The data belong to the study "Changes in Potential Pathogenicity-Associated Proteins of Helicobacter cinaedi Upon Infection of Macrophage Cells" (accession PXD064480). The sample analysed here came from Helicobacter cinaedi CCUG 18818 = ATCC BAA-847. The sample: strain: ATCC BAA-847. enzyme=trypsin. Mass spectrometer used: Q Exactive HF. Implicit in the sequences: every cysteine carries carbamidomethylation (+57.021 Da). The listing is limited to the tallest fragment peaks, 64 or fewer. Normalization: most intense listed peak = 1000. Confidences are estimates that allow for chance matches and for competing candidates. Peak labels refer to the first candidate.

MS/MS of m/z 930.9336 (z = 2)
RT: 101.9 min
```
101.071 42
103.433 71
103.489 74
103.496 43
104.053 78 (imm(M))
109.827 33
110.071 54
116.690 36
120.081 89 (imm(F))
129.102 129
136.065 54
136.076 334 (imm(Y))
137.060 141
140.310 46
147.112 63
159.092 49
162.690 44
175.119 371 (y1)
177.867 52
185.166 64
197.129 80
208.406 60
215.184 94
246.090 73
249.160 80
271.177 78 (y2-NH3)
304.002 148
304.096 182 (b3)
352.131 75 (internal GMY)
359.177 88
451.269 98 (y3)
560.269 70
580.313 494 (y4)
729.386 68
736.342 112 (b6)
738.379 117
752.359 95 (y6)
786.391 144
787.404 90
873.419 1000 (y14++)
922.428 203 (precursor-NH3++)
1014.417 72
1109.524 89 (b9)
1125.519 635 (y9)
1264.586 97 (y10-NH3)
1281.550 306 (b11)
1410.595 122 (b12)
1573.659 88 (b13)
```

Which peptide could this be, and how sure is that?
DGMYLRPFEGDEYIR, high, 99%

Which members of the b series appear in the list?
b3, b6, b9, b11, b12 and b13.

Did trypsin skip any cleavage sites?
The peptide contains none.

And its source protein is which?
Signal peptidase I (lepB, A0AAI8MLT8), residues 122 to 136.